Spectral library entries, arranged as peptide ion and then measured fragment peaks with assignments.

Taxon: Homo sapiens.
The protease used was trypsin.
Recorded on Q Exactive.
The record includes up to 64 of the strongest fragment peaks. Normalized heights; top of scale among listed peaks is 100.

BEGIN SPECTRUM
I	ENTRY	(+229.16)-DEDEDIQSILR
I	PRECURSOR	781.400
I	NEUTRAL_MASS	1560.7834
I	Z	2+
m/e       Abund     ion
110.071   17
120.080   18
136.075   64
148.060   49
158.092   11        y1-NH3
159.076   12
159.091   18
159.112   11
172.060   12
175.118   64        y1
181.060   9
187.071   21
188.159   14
199.070   16
201.122   10
207.112   9
215.065   20
217.081   28
219.097   16
227.065   13
227.158   12
230.169   57        tag ion
245.076   38
248.180   11
251.102   17
271.175   14        y2-NH3
273.211   12
284.087   10
285.134   10
286.102   10
288.202   10        y2
290.144   10
301.101   9
302.096   25
311.170   9
345.197   20        b1
360.102   12        DED internal
365.239   11
376.274   12
393.231   36
427.145   12
436.274   12
464.269   39
474.238   11        b2
507.312   10
535.306   100
535.345   8
589.265   28        b3
648.389   49
717.412   36
729.459   42        y6
735.421   33
784.356   9
816.481   11
833.332   94        b5
946.420   22        b6
949.517   11
950.519   16
973.529   19        y8
1088.555  14        y9
1143.500  10        b8-H2O
1217.594  11        y10
1403.662  13
1404.661  22
END SPECTRUM
P(correct): 0.99

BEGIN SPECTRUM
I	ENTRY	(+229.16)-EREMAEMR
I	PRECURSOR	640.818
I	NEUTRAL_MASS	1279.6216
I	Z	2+
m/e       Abund     ion
112.087   16        immonium R-NH3
113.070   5
115.086   18
116.070   12
157.108   6         y1-H2O
158.092   25        y1-NH3
158.136   5
159.133   5
174.069   17
175.119   76        y1
176.159   9
188.159   6
201.087   6         AE internal
230.170   26        tag ion
269.124   5
289.132   20        y2-NH3
306.159   100       y2
331.217   9         a1
332.127   5         EMA internal
359.213   12        b1
374.205   5
409.723   6
473.291   14
474.243   18
488.241   10        b6^2
498.287   11        b2-NH3
506.240   6         y4
515.313   8         b2
562.767   10
584.326   5
599.333   11
610.800   12
616.360   5         a3
619.806   6
627.329   36        b3-NH3
632.304   51        prec-NH3^2
637.278   16        y5
644.356   5         b3
730.371   7
748.311   6         y6-H2O
758.368   33        b4-NH3
766.320   15        y6
775.395   5         b4
801.407   12
818.348   7
818.437   14        a5
829.405   29        b5-NH3
846.431   10        b5
905.395   5         y7-NH3
930.454   14
947.479   40        a6
958.448   31        b6-NH3
966.406   6
967.401   8
975.474   35        b6
1062.468  9
1063.463  15
1078.521  9
1081.479  6
1088.452  5
1105.475  12
1106.469  24
1123.534  8
1124.524  10
END SPECTRUM
P(correct): 0.99

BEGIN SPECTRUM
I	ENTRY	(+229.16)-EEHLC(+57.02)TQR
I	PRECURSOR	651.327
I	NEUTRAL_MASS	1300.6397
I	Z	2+
m/e       Abund     ion
110.071   40        immonium H
112.087   6         immonium R-NH3
115.086   5
116.070   8
133.043   5         immonium C(cam)
155.126   7
157.132   5
158.092   10        y1-NH3
158.130   5
173.149   7
175.119   43        y1
188.159   5
221.103   7
223.155   12        HL-CO internal
230.113   9         TQ internal
230.170   44        tag ion
249.098   13        EH-H2O internal
251.150   13        HL internal
267.109   15        EH internal
268.140   6
274.122   7         LC(+57.02) internal
286.151   12        y2-NH3
299.163   25
302.161   8
303.177   7         y2
313.160   38
331.218   25        a1
355.704   5
359.212   32        b1
369.703   9         b4^2
380.192   10        EHL internal
396.152   9
404.211   11
435.721   6
442.204   6
443.201   5
445.733   6
449.719   7         b5^2
460.260   20        a2
470.198   8
471.196   8
488.255   59        b2
547.230   6         y4-NH3
555.288   5
564.254   14        y4
581.276   7
583.282   11
597.319   29        a3
625.314   100       b3
677.340   15        y5
710.405   9         a4
738.397   25        b4
797.373   6         y6-NH3
807.417   5
814.398   28        y6
870.432   6         a5
898.428   7         b5
943.441   20        y7
1072.482  6
1127.506  7
1129.503  13
1144.526  22
1146.531  39
1147.525  40
END SPECTRUM
P(correct): 0.99